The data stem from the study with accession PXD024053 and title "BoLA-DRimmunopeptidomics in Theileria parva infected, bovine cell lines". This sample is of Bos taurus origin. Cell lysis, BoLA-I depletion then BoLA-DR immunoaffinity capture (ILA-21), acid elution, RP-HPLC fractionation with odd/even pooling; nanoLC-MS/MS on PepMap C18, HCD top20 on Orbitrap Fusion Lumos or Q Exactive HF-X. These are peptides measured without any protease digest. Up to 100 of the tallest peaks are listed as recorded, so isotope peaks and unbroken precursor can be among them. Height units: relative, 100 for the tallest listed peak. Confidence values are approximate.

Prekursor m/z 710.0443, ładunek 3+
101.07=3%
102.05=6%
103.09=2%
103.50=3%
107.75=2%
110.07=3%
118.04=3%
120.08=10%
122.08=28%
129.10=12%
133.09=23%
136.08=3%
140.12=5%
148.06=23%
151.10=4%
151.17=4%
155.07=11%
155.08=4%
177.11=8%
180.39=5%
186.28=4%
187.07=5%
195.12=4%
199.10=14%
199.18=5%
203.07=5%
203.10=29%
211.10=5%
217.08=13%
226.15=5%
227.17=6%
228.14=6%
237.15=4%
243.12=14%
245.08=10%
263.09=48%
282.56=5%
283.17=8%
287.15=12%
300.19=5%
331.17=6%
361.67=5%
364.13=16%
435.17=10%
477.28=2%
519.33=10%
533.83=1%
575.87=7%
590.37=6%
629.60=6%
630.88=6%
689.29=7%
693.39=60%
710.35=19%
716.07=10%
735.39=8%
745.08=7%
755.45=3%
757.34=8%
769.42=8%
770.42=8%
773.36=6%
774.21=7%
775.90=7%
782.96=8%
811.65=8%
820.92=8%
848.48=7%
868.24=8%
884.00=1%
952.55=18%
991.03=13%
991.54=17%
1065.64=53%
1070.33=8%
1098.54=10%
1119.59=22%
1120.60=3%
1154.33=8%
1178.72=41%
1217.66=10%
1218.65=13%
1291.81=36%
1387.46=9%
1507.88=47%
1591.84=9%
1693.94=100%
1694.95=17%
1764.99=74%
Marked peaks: {"148.06": "y1", "263.09": "y2", "364.13": "y3", "435.17": "y4", "228.14": "b2", "952.55": "b9", "1065.64": "b10", "1178.72": "b11", "1291.81": "b12", "1507.88": "b14", "782.96": "b15^2", "1693.94": "b16", "1764.99": "b17", "991.03": "b19^2", "245.08": "y2-18", "187.07": "internal DA", "199.18": "internal LI-28", "217.08": "internal TD", "227.17": "internal LI", "102.05": "immonium E", "1694.95": "b16 M+1"}
First choice: ARPDATKVLIIITDGEATDE - 99%
Elemental formula: C91H154N24O34
Calculated mass: 2127.1059 Da
Error: +2.4 ppm
Bonds covered: 11 of 19
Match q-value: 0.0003
Protein: Integrin alpha-L (ITGAL, P61625)